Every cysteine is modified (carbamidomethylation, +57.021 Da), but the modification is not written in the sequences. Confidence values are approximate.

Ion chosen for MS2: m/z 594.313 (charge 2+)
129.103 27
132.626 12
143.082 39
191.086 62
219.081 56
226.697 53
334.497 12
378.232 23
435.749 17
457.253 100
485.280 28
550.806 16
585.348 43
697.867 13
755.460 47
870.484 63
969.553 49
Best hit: SMVDGLKPGQR (confidence 0.99)
Elemental formula: C49H86N16O16S
Calculated monoisotopic mass: 1186.6128 Da
Share of listed intensity explained: 76%
Backbone bonds with an ion: 6 of 10
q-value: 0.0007
Protein match: DNA topoisomerase 2-alpha (TOP2A, P11388)
Location: 717-727
Measured neutral mass: 1186.611 Da
Cleavage: one end was not made by the enzyme
Order taken from the database: G5-L6, P8-R11
Fragment annotation:
457.25	y4
585.35	y5
755.46	y7
378.23	y7^2
870.48	y8
435.75	y8^2
969.55	y9
485.28	y9^2
550.81	y10^2
219.08	b2
191.09	a2

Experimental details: Sample source (organism): Homo sapiens. Sample details: strain: HEK293T; material: nuclear extract; extract: pull-down with biotinylated G4-containing core promoter DNA; treatment: vehicle (DMSO). The protease used was trypsin. Instrument: Orbitrap Exploris 480, HCD.